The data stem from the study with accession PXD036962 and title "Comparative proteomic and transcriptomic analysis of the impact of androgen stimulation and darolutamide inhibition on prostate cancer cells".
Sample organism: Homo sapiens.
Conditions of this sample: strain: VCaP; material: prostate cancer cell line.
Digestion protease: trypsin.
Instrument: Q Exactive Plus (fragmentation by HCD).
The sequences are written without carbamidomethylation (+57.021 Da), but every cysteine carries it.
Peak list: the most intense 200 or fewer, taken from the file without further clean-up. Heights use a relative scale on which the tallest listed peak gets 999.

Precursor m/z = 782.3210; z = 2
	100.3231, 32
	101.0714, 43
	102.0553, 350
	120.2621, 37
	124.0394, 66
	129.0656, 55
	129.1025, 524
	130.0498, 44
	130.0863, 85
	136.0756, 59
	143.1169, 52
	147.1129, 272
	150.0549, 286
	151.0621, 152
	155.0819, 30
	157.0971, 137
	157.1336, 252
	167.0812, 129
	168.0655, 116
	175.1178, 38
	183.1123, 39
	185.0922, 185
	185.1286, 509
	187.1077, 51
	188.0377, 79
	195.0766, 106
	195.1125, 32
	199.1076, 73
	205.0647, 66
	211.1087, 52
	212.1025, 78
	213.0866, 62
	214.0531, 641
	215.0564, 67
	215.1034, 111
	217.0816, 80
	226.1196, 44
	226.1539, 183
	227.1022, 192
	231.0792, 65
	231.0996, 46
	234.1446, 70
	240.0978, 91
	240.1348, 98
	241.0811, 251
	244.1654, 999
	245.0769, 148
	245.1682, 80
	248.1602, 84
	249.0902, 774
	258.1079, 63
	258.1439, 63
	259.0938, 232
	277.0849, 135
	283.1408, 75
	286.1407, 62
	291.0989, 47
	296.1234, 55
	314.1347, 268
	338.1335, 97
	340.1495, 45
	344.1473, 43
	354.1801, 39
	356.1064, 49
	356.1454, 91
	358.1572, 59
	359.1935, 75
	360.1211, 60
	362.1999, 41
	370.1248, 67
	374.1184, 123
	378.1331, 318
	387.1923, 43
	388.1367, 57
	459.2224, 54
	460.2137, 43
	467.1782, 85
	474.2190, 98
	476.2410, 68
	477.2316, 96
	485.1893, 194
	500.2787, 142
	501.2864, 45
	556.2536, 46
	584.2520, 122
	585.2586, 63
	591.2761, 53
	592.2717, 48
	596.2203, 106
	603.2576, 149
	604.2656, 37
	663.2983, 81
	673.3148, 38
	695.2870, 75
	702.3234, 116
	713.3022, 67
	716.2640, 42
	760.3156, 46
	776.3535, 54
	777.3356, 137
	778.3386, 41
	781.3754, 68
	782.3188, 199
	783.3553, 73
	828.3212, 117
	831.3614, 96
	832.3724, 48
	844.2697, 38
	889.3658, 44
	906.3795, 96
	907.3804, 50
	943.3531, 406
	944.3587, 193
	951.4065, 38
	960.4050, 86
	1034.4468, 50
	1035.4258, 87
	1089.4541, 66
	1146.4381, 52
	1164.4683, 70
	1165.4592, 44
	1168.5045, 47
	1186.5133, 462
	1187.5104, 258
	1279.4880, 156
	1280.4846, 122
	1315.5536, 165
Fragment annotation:
147.1129	y1
244.1654	y2
359.1935	y3
474.2190	y4
603.2576	y5
702.3234	y6
831.3614	y7
960.4050	y8
1089.4541	y9
1186.5133	y10
1315.5536	y11
249.0902	b2
378.1331	b3
129.1025	y1-H2O
130.0863	y1-NH3
226.1539	y2-H2O
1168.5045	y10-H2O
185.0922	b2-CH4SO
231.0792	b2-H2O
314.1347	b3-CH4SO
360.1211	b3-H2O
782.3188	parent^2
338.1335	internal EPE-H2O
344.1473	internal VED
356.1454	internal EPE
370.1248	internal EEE-H2O
388.1367	internal EEE
485.1893	internal EPEE
584.2520	internal PEEEV
713.3022	internal PEEEVE
102.0553	imm E
245.1682	y2 13C
585.2586	internal PEEEV 13C
604.2656	y5 13C
1187.5104	y10 13C
Likeliest peptide: TM(ox)EPEEEVEDDPK (99%)
Modified residues: oxidation on M2 | Formula: C63H98N14O30S | Error: -1.2 ppm | Intensity explained: 44% | Cleavages seen: 11 of 12 | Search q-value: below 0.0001 | Protein: T-box transcription factor TBX3 (TBX3, O15119) | Observed mass: 1562.627 Da | Stretches of unproven order: T1-M2